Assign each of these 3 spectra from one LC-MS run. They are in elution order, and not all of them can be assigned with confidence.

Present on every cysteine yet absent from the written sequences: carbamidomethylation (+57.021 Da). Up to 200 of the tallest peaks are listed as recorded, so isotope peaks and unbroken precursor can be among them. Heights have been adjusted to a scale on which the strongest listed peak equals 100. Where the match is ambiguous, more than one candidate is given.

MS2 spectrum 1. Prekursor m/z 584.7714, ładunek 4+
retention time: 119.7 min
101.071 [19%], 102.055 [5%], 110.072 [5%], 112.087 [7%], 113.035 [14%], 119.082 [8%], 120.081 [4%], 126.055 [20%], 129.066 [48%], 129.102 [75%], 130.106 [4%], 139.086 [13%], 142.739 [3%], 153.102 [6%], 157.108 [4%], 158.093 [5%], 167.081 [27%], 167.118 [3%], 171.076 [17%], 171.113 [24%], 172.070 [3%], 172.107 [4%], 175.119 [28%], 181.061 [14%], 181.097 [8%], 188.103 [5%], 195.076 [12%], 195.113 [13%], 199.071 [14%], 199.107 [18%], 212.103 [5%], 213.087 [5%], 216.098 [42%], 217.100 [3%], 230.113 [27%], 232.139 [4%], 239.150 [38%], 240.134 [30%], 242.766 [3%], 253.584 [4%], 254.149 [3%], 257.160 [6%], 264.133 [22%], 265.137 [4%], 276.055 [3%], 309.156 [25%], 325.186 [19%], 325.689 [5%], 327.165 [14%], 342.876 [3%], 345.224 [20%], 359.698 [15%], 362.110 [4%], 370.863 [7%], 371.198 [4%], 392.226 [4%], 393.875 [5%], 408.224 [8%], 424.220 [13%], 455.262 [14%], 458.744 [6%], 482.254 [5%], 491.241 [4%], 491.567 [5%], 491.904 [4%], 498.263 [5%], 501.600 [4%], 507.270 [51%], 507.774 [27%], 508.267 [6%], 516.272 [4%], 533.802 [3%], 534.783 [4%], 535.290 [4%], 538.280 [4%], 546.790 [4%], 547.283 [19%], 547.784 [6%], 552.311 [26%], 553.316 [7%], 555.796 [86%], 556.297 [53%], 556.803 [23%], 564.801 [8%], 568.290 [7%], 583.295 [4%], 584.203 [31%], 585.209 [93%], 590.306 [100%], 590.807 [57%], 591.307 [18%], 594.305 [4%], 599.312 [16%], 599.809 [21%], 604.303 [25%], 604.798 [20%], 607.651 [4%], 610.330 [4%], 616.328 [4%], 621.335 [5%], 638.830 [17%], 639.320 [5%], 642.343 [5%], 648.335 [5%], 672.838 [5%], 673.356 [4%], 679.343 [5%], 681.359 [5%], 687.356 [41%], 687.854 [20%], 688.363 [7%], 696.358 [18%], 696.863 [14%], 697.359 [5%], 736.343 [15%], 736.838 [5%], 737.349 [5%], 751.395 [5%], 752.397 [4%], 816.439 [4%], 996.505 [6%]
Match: TNPPTQKPPS(+79.97)PPMS(+79.97)GRGTLGR - 0.35; or TNPPT(+79.97)QKPPSPPMS(+79.97)GRGTLGR - 0.25; or TNPPTQKPPS(+79.97)PPMSGRGT(+79.97)LGR - 0.15; or TNPPT(+79.97)QKPPSPPMSGRGT(+79.97)LGR - 0.10
Localization is not certain.
Marked peaks, assuming the first: 101.071 [immonium Q], 112.087 [immonium R-NH3], 157.108 [y1-H2O], 158.093 [y1-NH3], 175.119 [y1], 188.103 [a2], 199.071 [b2-NH3], 216.098 [b2], 217.100 [b2 iso1], 232.139 [y2], 309.156 [internal-NPP], 327.165 [internal-PTQ], 345.224 [y3], 362.110 [internal-PPS(+79.97)], 424.220 [b8-NH3²⁺], 455.262 [internal-PTQK], 458.744 [y9-H3PO4²⁺], 507.270 [y10-H3PO4²⁺], 507.774 [y10-H3PO4²⁺ iso1], 552.311 [internal-PPTQK], 553.316 [internal-PPTQK iso1], 555.796 [y11-H3PO4²⁺], 556.297 [y11-H3PO4²⁺ iso1], 556.803 [y11-H3PO4²⁺ iso2], 736.343 [y14-H3PO4²⁺], 736.838 [y14-H3PO4²⁺ iso1]

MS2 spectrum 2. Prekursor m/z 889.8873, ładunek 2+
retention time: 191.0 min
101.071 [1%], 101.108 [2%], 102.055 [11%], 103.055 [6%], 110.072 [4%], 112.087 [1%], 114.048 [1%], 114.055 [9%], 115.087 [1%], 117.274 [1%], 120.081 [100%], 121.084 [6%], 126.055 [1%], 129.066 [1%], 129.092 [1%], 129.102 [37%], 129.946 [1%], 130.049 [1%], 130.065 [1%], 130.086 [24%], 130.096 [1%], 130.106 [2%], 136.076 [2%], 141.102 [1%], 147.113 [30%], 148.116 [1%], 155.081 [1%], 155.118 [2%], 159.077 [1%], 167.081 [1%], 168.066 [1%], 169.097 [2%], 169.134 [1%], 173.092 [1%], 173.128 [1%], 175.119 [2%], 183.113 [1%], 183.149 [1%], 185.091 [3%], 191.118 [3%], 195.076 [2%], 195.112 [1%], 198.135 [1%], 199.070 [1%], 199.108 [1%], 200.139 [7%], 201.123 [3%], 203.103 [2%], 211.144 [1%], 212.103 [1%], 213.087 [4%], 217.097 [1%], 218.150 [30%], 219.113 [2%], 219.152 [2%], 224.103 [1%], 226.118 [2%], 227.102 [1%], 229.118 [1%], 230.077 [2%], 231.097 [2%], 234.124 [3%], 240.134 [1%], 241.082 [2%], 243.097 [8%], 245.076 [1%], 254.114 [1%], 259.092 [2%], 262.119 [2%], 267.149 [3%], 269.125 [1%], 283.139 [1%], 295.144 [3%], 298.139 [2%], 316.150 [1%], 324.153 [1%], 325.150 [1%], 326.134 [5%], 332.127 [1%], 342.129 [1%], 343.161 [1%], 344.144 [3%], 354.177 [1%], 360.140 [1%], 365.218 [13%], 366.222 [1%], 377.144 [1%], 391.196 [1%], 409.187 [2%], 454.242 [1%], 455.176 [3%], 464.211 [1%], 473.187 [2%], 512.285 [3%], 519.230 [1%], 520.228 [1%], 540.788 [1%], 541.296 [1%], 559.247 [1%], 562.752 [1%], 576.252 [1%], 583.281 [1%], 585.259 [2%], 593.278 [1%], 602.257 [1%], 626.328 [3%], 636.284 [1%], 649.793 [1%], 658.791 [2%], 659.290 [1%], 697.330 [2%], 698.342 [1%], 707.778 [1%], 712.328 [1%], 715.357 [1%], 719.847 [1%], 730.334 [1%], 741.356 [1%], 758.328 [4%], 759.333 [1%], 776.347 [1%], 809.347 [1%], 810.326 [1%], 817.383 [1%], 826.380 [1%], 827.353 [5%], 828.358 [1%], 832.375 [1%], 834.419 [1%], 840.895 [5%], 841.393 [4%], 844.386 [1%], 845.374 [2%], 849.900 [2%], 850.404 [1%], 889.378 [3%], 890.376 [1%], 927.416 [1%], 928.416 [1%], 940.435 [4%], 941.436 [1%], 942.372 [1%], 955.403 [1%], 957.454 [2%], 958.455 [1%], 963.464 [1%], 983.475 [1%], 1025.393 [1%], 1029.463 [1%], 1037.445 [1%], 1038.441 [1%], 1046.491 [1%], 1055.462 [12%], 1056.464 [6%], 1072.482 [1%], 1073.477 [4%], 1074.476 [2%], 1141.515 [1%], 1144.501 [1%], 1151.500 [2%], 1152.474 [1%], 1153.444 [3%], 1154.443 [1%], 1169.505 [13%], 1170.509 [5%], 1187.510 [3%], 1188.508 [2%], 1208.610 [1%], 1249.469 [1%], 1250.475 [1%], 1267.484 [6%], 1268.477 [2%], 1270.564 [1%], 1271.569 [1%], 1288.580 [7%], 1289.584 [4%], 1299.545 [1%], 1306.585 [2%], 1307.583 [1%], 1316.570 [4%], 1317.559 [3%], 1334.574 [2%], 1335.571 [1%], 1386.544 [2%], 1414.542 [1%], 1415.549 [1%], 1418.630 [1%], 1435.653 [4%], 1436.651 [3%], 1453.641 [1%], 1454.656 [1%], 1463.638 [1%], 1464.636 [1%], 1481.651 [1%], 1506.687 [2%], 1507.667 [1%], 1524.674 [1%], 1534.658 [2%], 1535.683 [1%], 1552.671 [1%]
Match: (+42.01)-AETEERS(+79.97)LDNFFAK - 0.99
Elemental formula: C74H112N19O30P
Error: +2.3 ppm
Intensity explained: 77%
Marked peaks: 101.108 [immonium K], 102.055 [immonium E], 112.087 [immonium R-NH3], 114.055 [b1], 120.081 [immonium F], 121.084 [immonium F iso1], 129.102 [y1-H2O], 130.086 [y1-NH3], 147.113 [y1], 148.116 [y1 iso1], 191.118 [internal-FA-CO], 200.139 [y2-H2O], 201.123 [y2-NH3], 203.103 [internal-ET-CO], 213.087 [internal-ET-H2O], 218.150 [y2], 219.113 [internal-FA], 219.152 [y2 iso1], 229.118 [internal-LD], 230.077 [internal-DN], 231.097 [internal-ET], 234.124 [internal-NF-CO], 241.082 [internal-EE-H2O], 243.097 [b2], 259.092 [internal-EE], 262.119 [internal-NF], 267.149 [internal-FF-CO], 295.144 [internal-FF], 316.150 [a3], 326.134 [b3-H2O], 342.129 [internal-ETE-H2O], 343.161 [internal-LDN], 344.144 [b3], 360.140 [internal-ETE], 365.218 [y3], 366.222 [y3 iso1], 377.144 [internal-DNF], 409.187 [internal-NFF], 455.176 [b4-H2O], 473.187 [b4], 512.285 [y4], 585.259 [b10-H3PO4²⁺], 626.328 [y5], 658.791 [b11-H3PO4²⁺], 659.290 [b11-H3PO4²⁺ iso1], 707.778 [b11²⁺], 719.847 [y12-H3PO4²⁺], 730.334 [a6], 741.356 [y6], 758.328 [b6], 759.333 [b6 iso1], 827.353 [b7-H3PO4], 828.358 [b7-H3PO4 iso1], 840.895 [parent-H3PO4²⁺], 841.393 [parent-H3PO4²⁺ iso1], 940.435 [b8-H3PO4], 941.436 [b8-H3PO4 iso1], 1055.462 [b9-H3PO4], 1056.464 [b9-H3PO4 iso1], 1153.444 [b9], 1154.443 [b9 iso1], 1169.505 [b10-H3PO4], 1170.509 [b10-H3PO4 iso1], 1208.610 [y10-H3PO4], 1249.469 [b10-H2O], 1250.475 [b10-H2O iso1], 1267.484 [b10], 1268.477 [b10 iso1], 1288.580 [y10-H2O], 1289.584 [y10-H2O iso1], 1306.585 [y10], 1307.583 [y10 iso1], 1316.570 [b11-H3PO4], 1414.542 [b11], 1415.549 [b11 iso1], 1463.638 [b12-H3PO4], 1464.636 [b12-H3PO4 iso1]

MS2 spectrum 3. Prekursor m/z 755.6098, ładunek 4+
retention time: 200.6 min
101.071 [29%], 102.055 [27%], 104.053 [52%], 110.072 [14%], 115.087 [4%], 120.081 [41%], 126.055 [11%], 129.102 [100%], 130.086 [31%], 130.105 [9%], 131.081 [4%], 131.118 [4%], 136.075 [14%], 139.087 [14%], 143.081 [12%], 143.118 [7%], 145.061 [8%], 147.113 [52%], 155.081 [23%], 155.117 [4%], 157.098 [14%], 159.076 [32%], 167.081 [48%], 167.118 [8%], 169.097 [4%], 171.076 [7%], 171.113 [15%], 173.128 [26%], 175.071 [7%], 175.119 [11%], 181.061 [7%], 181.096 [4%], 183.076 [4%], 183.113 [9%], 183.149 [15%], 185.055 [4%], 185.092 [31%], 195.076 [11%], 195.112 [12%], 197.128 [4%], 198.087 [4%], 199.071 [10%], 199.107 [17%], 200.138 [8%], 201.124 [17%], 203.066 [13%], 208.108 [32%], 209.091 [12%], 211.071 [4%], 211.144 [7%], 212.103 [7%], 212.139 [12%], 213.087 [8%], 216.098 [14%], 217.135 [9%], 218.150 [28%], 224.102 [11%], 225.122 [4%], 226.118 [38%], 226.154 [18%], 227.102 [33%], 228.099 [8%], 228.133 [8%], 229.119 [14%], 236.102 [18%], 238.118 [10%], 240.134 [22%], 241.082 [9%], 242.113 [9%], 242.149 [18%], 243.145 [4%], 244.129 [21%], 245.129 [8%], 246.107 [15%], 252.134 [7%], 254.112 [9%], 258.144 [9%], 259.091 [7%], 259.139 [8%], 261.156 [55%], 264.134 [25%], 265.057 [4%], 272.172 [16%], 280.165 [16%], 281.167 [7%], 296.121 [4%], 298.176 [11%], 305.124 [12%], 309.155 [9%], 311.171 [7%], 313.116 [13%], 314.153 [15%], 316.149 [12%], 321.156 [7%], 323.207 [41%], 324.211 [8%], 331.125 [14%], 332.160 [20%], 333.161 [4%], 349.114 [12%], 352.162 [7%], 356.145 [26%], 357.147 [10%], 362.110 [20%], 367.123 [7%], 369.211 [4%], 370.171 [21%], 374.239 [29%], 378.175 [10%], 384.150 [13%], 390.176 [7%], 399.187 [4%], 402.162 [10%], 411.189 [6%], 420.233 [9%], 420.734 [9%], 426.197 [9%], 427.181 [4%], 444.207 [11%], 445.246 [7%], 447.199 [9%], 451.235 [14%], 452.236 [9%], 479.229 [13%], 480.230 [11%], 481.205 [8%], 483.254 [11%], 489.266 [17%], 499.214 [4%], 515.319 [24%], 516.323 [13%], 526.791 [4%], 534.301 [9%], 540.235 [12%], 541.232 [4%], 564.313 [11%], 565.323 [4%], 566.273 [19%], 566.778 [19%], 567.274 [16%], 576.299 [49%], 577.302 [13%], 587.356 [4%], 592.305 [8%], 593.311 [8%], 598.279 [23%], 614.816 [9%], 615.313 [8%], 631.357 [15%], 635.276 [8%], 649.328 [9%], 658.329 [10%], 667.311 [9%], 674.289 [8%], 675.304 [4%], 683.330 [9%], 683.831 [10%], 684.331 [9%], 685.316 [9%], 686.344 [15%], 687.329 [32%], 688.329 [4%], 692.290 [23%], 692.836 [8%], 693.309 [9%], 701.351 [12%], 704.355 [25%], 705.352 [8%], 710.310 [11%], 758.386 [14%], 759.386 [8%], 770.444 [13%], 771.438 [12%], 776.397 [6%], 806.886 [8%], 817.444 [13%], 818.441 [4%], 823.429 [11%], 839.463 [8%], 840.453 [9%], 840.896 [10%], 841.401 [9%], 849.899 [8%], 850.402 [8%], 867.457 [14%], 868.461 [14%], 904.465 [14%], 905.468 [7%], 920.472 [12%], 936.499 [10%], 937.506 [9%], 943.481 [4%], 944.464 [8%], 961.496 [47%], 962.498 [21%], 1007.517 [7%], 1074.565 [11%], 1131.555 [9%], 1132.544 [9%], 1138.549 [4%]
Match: TGSSS(+79.97)PPGGPPKPGSQLDSMLGSLQSDLNK - 0.70; or TGSS(+79.97)SPPGGPPKPGSQLDSMLGSLQSDLNK - 0.15; or TGSSSPPGGPPKPGS(+79.97)QLDSMLGSLQSDLNK - 0.05
Localization is not certain.
Marked peaks, assuming the first: 101.071 [immonium Q], 104.053 [immonium M], 129.102 [y1-H2O], 130.086 [y1-NH3], 130.105 [y1-H2O iso1], 131.081 [y2²⁺], 147.113 [y1], 159.076 [b2], 212.103 [internal-PGG], 224.102 [internal-PGS-H2O], 228.099 [b3-H2O], 240.134 [internal-LGS-H2O], 242.113 [internal-PGS], 243.145 [y2-H2O], 244.129 [y2-NH3], 246.107 [b3], 252.134 [internal-PPG], 258.144 [internal-LGS], 261.156 [y2], 309.155 [internal-PPGG], 313.116 [internal-QSD-H2O], 316.149 [internal-LDS], 323.207 [internal-PPK], 324.211 [internal-PPK iso1], 331.125 [internal-QSD], 362.110 [internal-S(+79.97)PP], 370.171 [internal-PGSQ], 374.239 [y3], 402.162 [b5-H3PO4], 444.207 [internal-SQLD], 483.254 [internal-PGSQL], 489.266 [y4], 499.214 [b6-H3PO4], 534.301 [internal-PGGPPK], 564.313 [internal-PPKPGS], 576.299 [y5], 577.302 [y5 iso1], 598.279 [internal-PGSQLD], 686.344 [y6-H2O], 687.329 [y6-NH3], 688.329 [y6-NH3 iso1], 704.355 [y6], 710.310 [b9-H3PO4], 817.444 [y7], 818.441 [y7 iso1], 904.465 [y8], 905.468 [y8 iso1], 943.481 [y9-H2O], 944.464 [y9-NH3], 961.496 [y9], 962.498 [y9 iso1], 1074.565 [y10]

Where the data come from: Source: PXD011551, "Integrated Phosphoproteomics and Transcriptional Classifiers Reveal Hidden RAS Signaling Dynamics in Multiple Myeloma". The sample material stems from Homo sapiens. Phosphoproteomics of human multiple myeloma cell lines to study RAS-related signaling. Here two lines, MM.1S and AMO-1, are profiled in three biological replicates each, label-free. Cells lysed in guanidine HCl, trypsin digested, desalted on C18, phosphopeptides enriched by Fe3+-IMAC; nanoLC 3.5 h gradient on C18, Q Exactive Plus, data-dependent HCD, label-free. Conditions of this sample: health: multiple myeloma; strain: MM.1S; extract: phosphopeptide enrichment (Fe3+-IMAC). The digestion used trypsin. These are HCD spectra acquired on Q Exactive Plus.